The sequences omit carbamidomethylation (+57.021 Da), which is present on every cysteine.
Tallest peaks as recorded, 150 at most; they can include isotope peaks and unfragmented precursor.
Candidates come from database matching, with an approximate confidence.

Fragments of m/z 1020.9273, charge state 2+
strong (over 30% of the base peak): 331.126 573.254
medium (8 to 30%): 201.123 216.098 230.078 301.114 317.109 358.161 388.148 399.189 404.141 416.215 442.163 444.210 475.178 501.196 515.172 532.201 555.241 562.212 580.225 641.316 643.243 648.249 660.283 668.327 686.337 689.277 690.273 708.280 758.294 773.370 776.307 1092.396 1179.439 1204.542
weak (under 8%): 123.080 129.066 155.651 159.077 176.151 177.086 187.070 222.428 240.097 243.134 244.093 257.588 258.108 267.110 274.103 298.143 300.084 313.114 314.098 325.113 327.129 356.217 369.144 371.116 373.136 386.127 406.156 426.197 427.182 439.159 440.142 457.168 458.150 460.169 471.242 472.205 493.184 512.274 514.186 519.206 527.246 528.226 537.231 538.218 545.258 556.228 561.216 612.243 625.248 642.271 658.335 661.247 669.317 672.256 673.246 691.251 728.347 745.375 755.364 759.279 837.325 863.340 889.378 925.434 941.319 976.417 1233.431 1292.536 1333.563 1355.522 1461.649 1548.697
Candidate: TNDIELSSTNEEQSSNDAS
Confidence: near certain, 99%
Next best: -
Modified residues: none
Chemical formula: C78H125N23O41
Precursor mass error: -0.1 ppm
Share of listed intensity explained: 63%
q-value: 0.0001
From protein: Transmembrane protein (KIW84_056748, A0A9D4WZ66)
Position in protein: 270-288
Taxon: Pisum sativum
Observed mass: 2039.840 Da
Stretches of unproven order: T1-N2, S8-E11, N16-D17, A18-S19
Ions assigned:
ion	m/z
y2	177.086
y4	406.156
y5	493.184
y6	580.225
y7	708.280
y8	837.325
y13	1355.522
b2	216.098
b3	331.126
b4	444.210
b5	573.254
b6	686.337
b7	773.370
b11	1204.542
b12	1333.563
b13	1461.649
y2-H2O	159.077
y3-H2O	274.103
y4-H2O	388.148
y5-H2O	475.178
y6-H2O	562.212
y7-H2O	690.273
y7-NH3	691.251
b3-H2O	313.114
b3-NH3	314.098
b4-H2O	426.197
b4-NH3	427.182
b5-H2O	555.241
b5-NH3	556.228
b6-H2O	668.327
b6-NH3	669.317
b7-H2O	755.364
a4	416.215
a5	545.258
a7	745.375
internal DA	187.070
internal LS	201.123
internal ND	230.078
internal EQ-H2O	240.097
internal IE	243.134
internal NE	244.093
internal EQ	258.108
internal NDA	301.114
internal SND	317.109
internal IEL	356.217
internal DIE	358.161
internal NEE	373.136
internal SSND	404.141
internal NDIE	472.205
internal NEEQ	501.196

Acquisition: Taxon: Lathyrus oleraceus. Sample details: material: chloroplast membrane fraction; extract: sucrose gradient membrane fraction, in-gel tryptic digest. The peptides come from proteins digested with trypsin. The mass spectrometer was Orbitrap Eclipse.